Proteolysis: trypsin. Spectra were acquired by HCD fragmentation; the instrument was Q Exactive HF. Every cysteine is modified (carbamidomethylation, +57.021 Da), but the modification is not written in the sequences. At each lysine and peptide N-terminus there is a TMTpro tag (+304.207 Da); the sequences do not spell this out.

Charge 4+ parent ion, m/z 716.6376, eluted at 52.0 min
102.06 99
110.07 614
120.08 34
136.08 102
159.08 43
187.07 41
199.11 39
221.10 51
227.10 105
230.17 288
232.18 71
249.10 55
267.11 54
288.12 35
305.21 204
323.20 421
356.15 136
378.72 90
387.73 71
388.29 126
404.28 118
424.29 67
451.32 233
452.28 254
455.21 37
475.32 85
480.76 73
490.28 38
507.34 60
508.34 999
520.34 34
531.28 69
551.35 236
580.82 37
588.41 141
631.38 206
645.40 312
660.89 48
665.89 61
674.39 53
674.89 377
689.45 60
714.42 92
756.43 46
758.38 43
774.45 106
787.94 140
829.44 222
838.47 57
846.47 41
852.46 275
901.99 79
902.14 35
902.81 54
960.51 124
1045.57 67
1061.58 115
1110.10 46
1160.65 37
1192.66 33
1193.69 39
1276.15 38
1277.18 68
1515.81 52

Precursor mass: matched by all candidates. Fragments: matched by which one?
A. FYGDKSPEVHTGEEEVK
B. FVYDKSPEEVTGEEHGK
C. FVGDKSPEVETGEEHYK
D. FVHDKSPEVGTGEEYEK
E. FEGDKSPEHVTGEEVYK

The answer is B.

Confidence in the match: 99%
Peak annotations: Imm-E at 102.06, Imm-H at 110.07, Imm-F at 120.08, Imm-Y at 136.08, int. TG at 159.08, int. GE at 187.07, int. PE-CO at 199.11, int. PE at 227.10, int. EH-H2O at 249.10, int. EH at 267.11, int. TGE at 288.12, tag ion at 305.21, y3²⁺ at 323.20, int. PEE at 356.15, y4-H2O²⁺ at 378.72, y4²⁺ at 387.73, a1 at 424.29, y1 at 451.32, b1 at 452.28, int. PEEV at 455.21, y6²⁺ at 480.76, y2 at 508.34, int. KS at 520.34, y7²⁺ at 531.28, b2 at 551.35, y8²⁺ at 580.82, b5²⁺ at 631.38, y3 at 645.40, b6-H2O²⁺ at 665.89, b6²⁺ at 674.89, b3 at 714.42, y4-H2O at 756.43, y11²⁺ at 758.38, y4 at 774.45, b8²⁺ at 787.94, b4 at 829.44, b9²⁺ at 852.46, b10²⁺ at 901.99, y6 at 960.51